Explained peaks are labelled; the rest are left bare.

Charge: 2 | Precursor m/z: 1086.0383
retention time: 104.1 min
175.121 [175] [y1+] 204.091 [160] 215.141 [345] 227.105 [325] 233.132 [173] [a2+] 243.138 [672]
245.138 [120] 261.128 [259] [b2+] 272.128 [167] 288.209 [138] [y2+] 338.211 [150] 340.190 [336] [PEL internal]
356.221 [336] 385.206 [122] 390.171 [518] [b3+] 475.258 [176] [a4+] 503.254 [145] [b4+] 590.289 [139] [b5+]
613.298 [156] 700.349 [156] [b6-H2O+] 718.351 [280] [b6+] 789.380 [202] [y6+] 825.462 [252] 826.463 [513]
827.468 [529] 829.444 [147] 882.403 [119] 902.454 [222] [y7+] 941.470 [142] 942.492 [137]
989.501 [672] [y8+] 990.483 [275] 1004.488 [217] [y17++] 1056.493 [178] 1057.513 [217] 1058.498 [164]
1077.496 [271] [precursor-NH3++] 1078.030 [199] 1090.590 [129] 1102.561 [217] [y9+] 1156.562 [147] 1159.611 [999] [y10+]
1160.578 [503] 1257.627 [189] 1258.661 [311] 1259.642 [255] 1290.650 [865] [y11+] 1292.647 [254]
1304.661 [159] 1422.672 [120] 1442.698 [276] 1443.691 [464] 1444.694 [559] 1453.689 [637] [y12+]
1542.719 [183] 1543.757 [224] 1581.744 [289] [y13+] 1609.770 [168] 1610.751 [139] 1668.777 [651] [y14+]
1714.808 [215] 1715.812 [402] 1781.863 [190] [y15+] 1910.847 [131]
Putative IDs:
- YPELSQYMGLSLNEEEIR (confidence 0.99)
Calculated monoisotopic mass: 2170.0252 Da
Error: +16.9 ppm
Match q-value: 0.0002
Protein's organism: Homo sapiens
Measured neutral mass: 2170.062 Da
Peptide ends: one end was not made by the enzyme
Order taken from the database: N13-E16

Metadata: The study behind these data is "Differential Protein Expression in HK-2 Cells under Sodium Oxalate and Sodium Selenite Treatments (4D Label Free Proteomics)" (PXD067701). Organism: Homo sapiens. Peptides were produced with trypsin as the protease. Mass spectrometer Q Exactive, fragmentation HCD.